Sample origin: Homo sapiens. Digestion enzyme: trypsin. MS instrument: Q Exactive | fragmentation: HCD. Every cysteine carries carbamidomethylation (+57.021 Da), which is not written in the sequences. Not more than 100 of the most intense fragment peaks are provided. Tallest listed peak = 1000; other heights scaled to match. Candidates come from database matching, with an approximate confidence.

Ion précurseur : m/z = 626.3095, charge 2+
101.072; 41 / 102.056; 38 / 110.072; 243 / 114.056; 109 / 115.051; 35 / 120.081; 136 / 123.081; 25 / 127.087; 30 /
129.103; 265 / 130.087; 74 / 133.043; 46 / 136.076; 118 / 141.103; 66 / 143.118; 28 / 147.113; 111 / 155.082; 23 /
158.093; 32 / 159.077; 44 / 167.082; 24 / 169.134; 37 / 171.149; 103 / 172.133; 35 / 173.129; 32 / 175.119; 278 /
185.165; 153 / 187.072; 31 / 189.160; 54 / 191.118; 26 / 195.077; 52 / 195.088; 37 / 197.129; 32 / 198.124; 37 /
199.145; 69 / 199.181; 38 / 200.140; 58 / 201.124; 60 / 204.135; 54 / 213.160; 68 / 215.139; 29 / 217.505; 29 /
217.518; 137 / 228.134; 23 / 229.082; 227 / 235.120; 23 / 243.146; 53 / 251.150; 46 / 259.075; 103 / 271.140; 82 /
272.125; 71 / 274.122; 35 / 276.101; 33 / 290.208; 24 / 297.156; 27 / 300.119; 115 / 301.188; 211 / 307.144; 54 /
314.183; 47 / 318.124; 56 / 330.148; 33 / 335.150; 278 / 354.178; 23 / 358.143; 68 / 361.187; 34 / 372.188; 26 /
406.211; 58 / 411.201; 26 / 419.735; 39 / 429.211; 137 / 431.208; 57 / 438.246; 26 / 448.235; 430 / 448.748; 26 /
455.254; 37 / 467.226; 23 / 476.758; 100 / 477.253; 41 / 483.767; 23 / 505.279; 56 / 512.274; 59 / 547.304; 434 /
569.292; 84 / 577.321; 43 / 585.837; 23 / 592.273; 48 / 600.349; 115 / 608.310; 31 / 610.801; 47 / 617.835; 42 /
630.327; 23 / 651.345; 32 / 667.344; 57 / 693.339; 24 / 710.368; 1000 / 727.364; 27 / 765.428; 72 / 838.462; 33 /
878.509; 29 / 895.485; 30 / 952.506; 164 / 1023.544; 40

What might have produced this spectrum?
[+42.0106]-ADAK[+114.0429]YVLCR
Confidence: 99%
Lower-ranked matches: n/a

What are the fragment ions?
710.368 y5; 547.304 y4; 448.235 y3; 175.119 y1; 335.150 y2; 229.082 b2; 952.506 y6; 185.165 int VL-CO; 429.211 int DAK[+114.0429]; 136.076 imm. Y; 300.119 b3; 114.056 b1; 476.758 y6^2; 272.125 a3; 213.160 int VL; 512.274 y7^2; 406.211 int K[+114.0429]Y; 431.208 y3-NH3; 318.124 y2-NH3; 505.279 int K[+114.0429]YV; 592.273 int DAK[+114.0429]Y; 314.183 int AK[+114.0429]; 133.043 imm. C(cam); 159.077 int DA-CO; 1023.544 y7; 274.122 int LC; 158.093 y1-NH3; 187.072 int DA; 693.339 y5-NH3
Probably co-isolated: QM[+15.9949]VIDVLHPGK (2+), giving 147.113 y1; 204.135 y2; 276.101 b2; 301.188 y3; 438.246 y4; 765.428 y7; 878.509 y8